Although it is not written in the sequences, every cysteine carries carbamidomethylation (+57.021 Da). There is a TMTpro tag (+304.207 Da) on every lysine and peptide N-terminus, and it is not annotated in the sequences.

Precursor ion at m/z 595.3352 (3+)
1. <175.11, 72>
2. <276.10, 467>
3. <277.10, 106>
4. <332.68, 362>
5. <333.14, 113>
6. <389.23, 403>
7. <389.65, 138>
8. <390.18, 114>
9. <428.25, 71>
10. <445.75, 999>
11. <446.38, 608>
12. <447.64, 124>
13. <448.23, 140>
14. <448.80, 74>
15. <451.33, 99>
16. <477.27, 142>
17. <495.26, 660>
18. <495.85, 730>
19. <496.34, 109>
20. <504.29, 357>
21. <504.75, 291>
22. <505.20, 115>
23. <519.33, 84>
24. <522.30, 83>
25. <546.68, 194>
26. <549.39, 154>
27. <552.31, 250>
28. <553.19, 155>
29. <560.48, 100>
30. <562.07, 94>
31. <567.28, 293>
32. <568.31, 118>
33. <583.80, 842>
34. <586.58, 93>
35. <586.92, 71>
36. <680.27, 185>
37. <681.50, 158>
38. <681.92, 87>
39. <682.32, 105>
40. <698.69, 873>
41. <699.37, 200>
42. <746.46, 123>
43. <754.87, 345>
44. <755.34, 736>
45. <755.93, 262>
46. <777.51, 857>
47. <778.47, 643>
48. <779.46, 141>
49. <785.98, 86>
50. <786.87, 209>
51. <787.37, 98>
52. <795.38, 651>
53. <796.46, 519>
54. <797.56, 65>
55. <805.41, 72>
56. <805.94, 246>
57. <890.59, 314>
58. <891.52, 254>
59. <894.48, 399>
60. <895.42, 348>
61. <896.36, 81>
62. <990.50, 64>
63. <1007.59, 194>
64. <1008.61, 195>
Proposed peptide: DFPILVDQYLTR
Est. probability: 0.99
Runners-up: nothing close
Modified residues: only the fixed ones
Monoisotopic mass: 1782.9841 Da
Mass error: -0.2 ppm
From protein: Formaldehyde dehydrogenase MscR, NAD/mycothiol-dependent / S-nitrosomycothiol reductase MscR (KY5_1139, A0A291Q3T2)
Order not fixed by the main ion series: D1-F2, P3-I4
Fragment assignments: y1+ = 175.11, y2+ = 276.10, y3+ = 389.23, y7++ = 448.23, b6++ = 495.26, y8++ = 504.29, y4+ = 552.31, b2+ = 567.28, b2+ M+1 = 568.31, y5+ = 680.27, b9++ = 698.69, b10++ = 755.34, b4+ = 777.51, y6+ = 795.38, b11++ = 805.94, b5+ = 890.59, y7+ = 894.48, y8-NH3+ = 990.50, y8+ = 1007.59

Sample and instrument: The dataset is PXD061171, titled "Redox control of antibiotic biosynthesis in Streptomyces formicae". Taxonomy: Streptomyces formicae. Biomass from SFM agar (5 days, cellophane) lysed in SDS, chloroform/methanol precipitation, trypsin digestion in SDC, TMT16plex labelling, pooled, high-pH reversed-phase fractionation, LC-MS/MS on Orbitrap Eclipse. Recorded for this sample: material: whole-cell biomass; medium: SFM agar; time: 5 days growth. Protease for the digest: trypsin. Mass spectrometer: Orbitrap Eclipse. Fragmentation method: CID. Fragment masses are of low resolution, good to about 0.5 m/z.